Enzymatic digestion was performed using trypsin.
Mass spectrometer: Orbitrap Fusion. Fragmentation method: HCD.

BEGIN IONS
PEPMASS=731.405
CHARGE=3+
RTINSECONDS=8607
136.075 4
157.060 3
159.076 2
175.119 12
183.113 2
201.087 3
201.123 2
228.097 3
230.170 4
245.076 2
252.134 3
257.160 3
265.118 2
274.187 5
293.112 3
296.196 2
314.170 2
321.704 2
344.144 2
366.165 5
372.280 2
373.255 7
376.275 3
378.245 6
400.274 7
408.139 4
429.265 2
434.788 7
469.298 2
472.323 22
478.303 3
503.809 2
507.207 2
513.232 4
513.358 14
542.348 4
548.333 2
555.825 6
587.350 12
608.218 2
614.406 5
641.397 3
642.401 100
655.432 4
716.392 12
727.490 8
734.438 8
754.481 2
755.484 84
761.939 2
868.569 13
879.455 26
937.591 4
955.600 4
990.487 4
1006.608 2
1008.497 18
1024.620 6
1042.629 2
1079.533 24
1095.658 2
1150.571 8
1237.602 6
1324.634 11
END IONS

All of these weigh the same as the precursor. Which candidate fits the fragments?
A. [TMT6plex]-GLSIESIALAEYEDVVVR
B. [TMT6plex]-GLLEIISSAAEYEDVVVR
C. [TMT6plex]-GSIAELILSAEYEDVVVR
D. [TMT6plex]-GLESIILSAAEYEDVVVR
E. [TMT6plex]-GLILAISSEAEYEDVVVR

Select B ([TMT6plex]-GLLEIISSAAEYEDVVVR). Matched ions (b and y): 10 for A, 19 for B, 9 for C, 14 for D and 11 for E.

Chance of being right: 0.99
Fragment ions: Imm-Y at 136.075, int(SA) at 159.076, y1 at 175.119, int(IS-H2O) at 183.113, int(AE) at 201.087, int(IS) at 201.123, cleaved tag at 230.170, int(ED) at 245.076, y2-NH3 at 257.160, int(EY-CO) at 265.118, y2 at 274.187, int(EY) at 293.112, int(DVV) at 314.170, int(EDV) at 344.144, a2 at 372.280, y3 at 373.255, b2 at 400.274, int(YED) at 408.139, int(LLEI) at 469.298, y4 at 472.323, int(YEDV) at 507.207, b3 at 513.358, y5 at 587.350, a4 at 614.406, b4 at 642.401, y6 at 716.392, a5 at 727.490, b5 at 755.484, b6 at 868.569, y7 at 879.455, b7-H2O at 937.591, b7 at 955.600, y8-H2O at 990.487, y8 at 1008.497, b8-H2O at 1024.620, b8 at 1042.629, y9 at 1079.533, b9-H2O at 1095.658, y10 at 1150.571, y11 at 1237.602, y12 at 1324.634